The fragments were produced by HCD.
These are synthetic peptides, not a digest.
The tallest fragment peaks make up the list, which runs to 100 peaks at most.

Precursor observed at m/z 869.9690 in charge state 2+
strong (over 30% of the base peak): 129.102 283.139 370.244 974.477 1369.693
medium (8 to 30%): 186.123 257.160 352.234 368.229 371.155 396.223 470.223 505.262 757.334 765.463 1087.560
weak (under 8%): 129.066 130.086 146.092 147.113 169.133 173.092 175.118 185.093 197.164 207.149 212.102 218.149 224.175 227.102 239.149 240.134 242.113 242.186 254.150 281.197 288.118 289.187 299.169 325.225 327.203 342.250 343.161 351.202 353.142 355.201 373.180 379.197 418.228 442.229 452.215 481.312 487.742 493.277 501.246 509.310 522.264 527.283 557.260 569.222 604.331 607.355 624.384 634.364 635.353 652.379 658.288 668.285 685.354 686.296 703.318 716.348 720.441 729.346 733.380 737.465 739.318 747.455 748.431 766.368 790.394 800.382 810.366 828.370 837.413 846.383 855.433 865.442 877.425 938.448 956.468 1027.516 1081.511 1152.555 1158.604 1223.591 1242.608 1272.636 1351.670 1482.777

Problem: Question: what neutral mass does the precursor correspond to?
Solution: (m/z − 1.00728) × 2 = 1737.923 Da.

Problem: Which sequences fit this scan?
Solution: AGKLPNAIPSGEVSEAAK, 0.99

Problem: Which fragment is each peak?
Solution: 129.066 b2, 129.102 y1-H2O, 130.086 y1-NH3, 147.113 y1, 185.093 internal-PS, 186.123 internal-GK, 212.102 internal-PN, 218.149 y2, 239.149 b3-H2O, 240.134 b3-NH3, 242.113 internal-PSG, 242.186 internal-KL, 257.160 b3, 283.139 internal-PNA, 288.118 internal-SEA, 289.187 y3, 299.169 internal-NAI, 342.250 a4, 352.234 b4-H2O, 370.244 b4, 371.155 internal-PSGE, 396.223 internal-LPNA, 418.228 y4, 470.223 internal-PSGEV, 487.742 y10++, 493.277 internal-PNAIP, 505.262 y5, 604.331 y6, 624.384 a7, 634.364 b7-H2O, 635.353 b7-NH3, 652.379 b7, 685.354 y14++, 716.348 y7-NH3, 737.465 a8, 747.455 b8-H2O, 748.431 b8-NH3, 765.463 b8, 790.394 y8, 877.425 y9, 956.468 y10-H2O, 974.477 y10, 1087.560 y11, 1158.604 y12, 1272.636 y13, 1351.670 y14-H2O, 1369.693 y14, 1482.777 y15

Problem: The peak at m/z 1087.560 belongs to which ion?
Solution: What appears at m/z 1087.560 is y11, namely the last 11 residues (IPSGEVSEAAK), charge 1+.